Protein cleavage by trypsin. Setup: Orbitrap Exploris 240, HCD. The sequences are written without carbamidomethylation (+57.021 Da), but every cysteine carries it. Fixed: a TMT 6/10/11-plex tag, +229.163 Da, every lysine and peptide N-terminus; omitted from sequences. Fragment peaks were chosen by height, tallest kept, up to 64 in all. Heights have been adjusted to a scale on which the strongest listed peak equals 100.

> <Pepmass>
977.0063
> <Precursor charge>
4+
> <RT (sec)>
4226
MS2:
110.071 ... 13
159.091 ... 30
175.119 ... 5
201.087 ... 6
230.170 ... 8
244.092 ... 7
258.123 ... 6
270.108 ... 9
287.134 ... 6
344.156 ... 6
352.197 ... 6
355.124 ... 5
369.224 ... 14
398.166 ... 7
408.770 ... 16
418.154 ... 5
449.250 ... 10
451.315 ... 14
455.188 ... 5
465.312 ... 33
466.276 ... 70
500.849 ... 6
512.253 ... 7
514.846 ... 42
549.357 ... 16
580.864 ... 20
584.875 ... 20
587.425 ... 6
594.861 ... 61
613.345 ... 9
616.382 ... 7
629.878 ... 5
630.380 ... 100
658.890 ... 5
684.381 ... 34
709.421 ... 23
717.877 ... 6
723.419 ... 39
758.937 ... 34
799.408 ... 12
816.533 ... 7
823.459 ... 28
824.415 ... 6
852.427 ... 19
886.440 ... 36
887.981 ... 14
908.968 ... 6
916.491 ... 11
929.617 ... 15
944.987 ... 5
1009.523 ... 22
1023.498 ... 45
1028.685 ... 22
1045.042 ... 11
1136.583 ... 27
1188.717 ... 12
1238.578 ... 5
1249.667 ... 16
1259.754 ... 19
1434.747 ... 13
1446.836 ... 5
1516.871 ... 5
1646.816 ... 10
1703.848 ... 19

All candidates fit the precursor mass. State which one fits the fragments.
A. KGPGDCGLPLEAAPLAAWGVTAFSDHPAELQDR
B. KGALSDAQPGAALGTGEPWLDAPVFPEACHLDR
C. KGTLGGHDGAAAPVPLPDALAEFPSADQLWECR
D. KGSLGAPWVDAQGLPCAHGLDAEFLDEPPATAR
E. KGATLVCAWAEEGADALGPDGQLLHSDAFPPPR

Option E, KGATLVCAWAEEGADALGPDGQLLHSDAFPPPR. The b and y ion matches total 2 for A, 2 for B, 2 for C, 2 for D and 36 for E.

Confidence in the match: confident, 99%
Annotated peaks: immonium H at 110.07 | immonium W at 159.09 | y1 at 175.12 | AE internal at 201.09 | tag ion at 230.17 | GAD internal at 244.09 | AW internal at 258.12 | GPD internal at 270.11 | y3-NH3 at 352.20 | y3 at 369.22 | PDGQ internal at 398.17 | b4^2 at 408.77 | CAW internal at 418.15 | y4-NH3 at 449.25 | b5^2 at 465.31 | y4 at 466.28 | y9^2 at 512.25 | b6^2 at 514.85 | b1 at 587.43 | b7^2 at 594.86 | y5 at 613.35 | b8^2 at 630.38 | y6 at 684.38 | y13^2 at 717.88 | b9^2 at 723.42 | b10^2 at 758.94 | y7 at 799.41 | b4 at 816.53 | b11^2 at 823.46 | y16^2 at 852.43 | y8 at 886.44 | b12^2 at 887.98 | y17^2 at 908.97 | b13^2 at 916.49 | b5 at 929.62 | b15^2 at 1009.52 | y9 at 1023.50 | b6 at 1028.69 | b16^2 at 1045.04 | y10 at 1136.58 | b7 at 1188.72 | y11 at 1249.67 | b8 at 1259.75 | y13 at 1434.75 | b10 at 1516.87 | y15 at 1646.82 | y16 at 1703.85